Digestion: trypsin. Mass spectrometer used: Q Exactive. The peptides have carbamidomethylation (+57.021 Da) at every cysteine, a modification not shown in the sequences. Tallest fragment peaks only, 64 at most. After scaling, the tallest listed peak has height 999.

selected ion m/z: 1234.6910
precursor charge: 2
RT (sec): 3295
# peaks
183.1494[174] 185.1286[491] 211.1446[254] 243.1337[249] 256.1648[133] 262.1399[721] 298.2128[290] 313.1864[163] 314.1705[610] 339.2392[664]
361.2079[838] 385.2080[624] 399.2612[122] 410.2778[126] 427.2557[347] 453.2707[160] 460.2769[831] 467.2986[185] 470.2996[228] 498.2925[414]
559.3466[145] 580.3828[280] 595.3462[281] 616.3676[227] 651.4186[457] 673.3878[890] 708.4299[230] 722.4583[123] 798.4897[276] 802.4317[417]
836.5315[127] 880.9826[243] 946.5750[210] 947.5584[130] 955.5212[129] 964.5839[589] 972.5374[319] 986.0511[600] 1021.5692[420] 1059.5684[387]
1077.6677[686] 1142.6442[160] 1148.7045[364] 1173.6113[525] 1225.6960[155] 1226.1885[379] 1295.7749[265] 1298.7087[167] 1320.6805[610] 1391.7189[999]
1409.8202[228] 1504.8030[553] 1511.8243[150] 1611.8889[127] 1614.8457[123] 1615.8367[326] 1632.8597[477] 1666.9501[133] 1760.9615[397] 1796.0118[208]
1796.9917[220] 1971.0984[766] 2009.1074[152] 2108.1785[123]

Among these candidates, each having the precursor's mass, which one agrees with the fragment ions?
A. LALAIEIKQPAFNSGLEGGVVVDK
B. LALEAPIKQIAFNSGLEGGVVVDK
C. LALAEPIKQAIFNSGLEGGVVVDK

Answer: B, LALEAPIKQIAFNSGLEGGVVVDK. b and y ions that find a matching peak: 24 for A, 36 for B and 33 for C.

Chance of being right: 0.99
Assignments:
262.1399 → y2+ +DK
361.2079 → y3+ +V
460.2769 → y4+ +V
559.3466 → y5+ +V
616.3676 → y6+ +G
673.3878 → y7+ +G
802.4317 → y8+ +E
972.5374 → y10+ +GL
1059.5684 → y11+ +S
1173.6113 → y12+ +N
1320.6805 → y13+ +F
1391.7189 → y14+ +A
1504.8030 → y15+ +I
1632.8597 → y16+ +Q
1760.9615 → y17+ +K
880.9826 → y17++
1971.0984 → y19+ +PI
986.0511 → y19++
1021.5692 → y20++ +A
185.1286 → b2+ +LA
298.2128 → b3+ +L
427.2557 → b4+ +E
498.2925 → b5+ +A
595.3462 → b6+ +P
708.4299 → b7+ +I
836.5315 → b8+ +K
964.5839 → b9+ +Q
1077.6677 → b10+ +I
1148.7045 → b11+ +A
1295.7749 → b12+ +F
1409.8202 → b13+ +N
1666.9501 → b16+ +SGL
1796.0118 → b17+ +E
955.5212 → b19++ +GG
2009.1074 → b20+ +V
2108.1785 → b21+ +V
1614.8457 → y16-H2O+
1615.8367 → y16-NH3+
946.5750 → b9-H2O+
947.5584 → b9-NH3+
399.2612 → a4+
470.2996 → a5+
1225.6960 → parent-H2O++
1226.1885 → parent-NH3++
183.1494 → int. PI-CO
211.1446 → int. PI
243.1337 → int. LE
256.1648 → int. GVV
313.1864 → int. QIA
314.1705 → int. ALE
339.2392 → int. PIK
385.2080 → int. ALEA
410.2778 → int. APIK
467.2986 → int. PIKQ
580.3828 → int. PIKQI
651.4186 → int. PIKQIA